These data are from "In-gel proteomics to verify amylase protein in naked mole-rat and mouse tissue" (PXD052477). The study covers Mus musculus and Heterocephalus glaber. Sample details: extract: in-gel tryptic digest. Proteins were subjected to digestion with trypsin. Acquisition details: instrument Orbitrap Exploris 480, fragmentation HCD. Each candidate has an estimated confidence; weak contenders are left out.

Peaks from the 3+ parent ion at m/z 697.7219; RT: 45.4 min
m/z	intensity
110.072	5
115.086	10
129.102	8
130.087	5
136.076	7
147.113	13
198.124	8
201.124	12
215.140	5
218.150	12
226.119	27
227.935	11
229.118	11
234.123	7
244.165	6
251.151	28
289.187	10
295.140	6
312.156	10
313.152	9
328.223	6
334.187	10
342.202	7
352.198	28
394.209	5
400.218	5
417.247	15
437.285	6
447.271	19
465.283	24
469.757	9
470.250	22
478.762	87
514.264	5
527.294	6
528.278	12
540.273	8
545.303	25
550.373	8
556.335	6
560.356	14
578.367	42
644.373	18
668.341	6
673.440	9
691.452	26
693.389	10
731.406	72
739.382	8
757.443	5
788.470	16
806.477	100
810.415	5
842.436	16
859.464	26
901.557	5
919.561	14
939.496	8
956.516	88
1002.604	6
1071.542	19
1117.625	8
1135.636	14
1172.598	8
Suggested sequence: LHTILLDITDPQSVQQAAK
Match probability: 99%
PTMs: none
Chemical formula: C92H155N25O30
Monoisotopic mass: 2090.1372 Da
Share of listed intensity explained: 90%
Bond coverage: 17 of 18
Protein's organism: Heterocephalus glaber
Peak annotations:
110.072  Imm-H
129.102  y1-18
130.087  y1-17
147.113  y1
198.124  internal-PQ-28
201.124  y2-17
215.140  internal-TI
218.150  y2
226.119  internal-PQ
229.118  internal-LD
251.151  b2
289.187  y3
295.140  internal-PQS-18
313.152  internal-PQS
328.223  internal-TIL
334.187  b3-18
342.202  internal-LLD
352.198  b3
400.218  y4-17
417.247  y4
437.285  a4
447.271  b4-18
465.283  b4
469.757  y9-18^2+
470.250  y9-17^2+
478.762  y9^2+
528.278  y5-17
545.303  y5
550.373  a5
560.356  b5-18
578.367  b5
644.373  y6
668.341  internal-PQSVQQ
673.440  b6-18
691.452  b6
731.406  y7
788.470  b7-18
806.477  b7
842.436  y8-17
859.464  y8
901.557  b8-18
919.561  b8
939.496  y9-17
956.516  y9
1002.604  b9-18
1071.542  y10
1117.625  b10-18
1135.636  b10
1172.598  y11